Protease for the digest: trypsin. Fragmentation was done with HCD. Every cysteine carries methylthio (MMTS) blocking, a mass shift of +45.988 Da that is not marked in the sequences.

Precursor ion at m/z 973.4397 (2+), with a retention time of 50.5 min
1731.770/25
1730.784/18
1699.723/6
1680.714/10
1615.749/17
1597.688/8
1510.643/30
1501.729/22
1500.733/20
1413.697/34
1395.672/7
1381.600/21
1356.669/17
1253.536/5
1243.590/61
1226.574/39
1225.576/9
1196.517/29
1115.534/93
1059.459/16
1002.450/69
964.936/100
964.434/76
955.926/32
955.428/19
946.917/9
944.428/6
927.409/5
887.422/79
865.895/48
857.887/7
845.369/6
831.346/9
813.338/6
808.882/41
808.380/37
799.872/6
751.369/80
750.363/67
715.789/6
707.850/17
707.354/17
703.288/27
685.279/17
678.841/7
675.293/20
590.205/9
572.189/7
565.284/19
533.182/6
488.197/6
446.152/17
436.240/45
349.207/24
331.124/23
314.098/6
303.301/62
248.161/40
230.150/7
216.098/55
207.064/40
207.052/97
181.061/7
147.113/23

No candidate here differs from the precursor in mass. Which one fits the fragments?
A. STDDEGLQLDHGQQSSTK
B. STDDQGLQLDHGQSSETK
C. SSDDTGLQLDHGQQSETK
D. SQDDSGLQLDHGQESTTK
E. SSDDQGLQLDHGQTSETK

Candidate D. Matched ions (b and y): 2 for A, 3 for B, 2 for C, 32 for D and 21 for E.

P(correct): 0.99
Fragment ions:
964.936  precursor-H2O²⁺ iso1
1115.534  y10
887.422  y8
964.434  precursor-H2O²⁺
1002.450  y9
750.363  y7
1243.590  y11
216.098  b2
865.895  y16²⁺
436.240  y4
808.882  y15²⁺ iso1
248.161  y2
1226.574  y11-NH3
808.380  y15²⁺
1413.697  y13
1510.643  b14
1196.517  b11
703.288  b7
349.207  y3
147.113  y1
331.124  b3
1501.729  y14 iso1
1381.600  b13
675.293  a7
1500.733  y14
565.284  y5
1730.784  y16
1356.669  y12
707.850  y13²⁺ iso1
707.354  y13²⁺
446.152  b4
685.279  b7-H2O
1615.749  y15
1059.459  b10
1680.714  b16-H2O
590.205  b6
831.346  b8
1225.576  y11-H2O
230.150  y2-H2O
678.841  y12²⁺
572.189  b6-H2O
799.872  y15-NH3²⁺
314.098  b3-NH3
944.428  b9
813.338  b8-H2O
533.182  b5
1253.536  b12
927.409  b9-NH3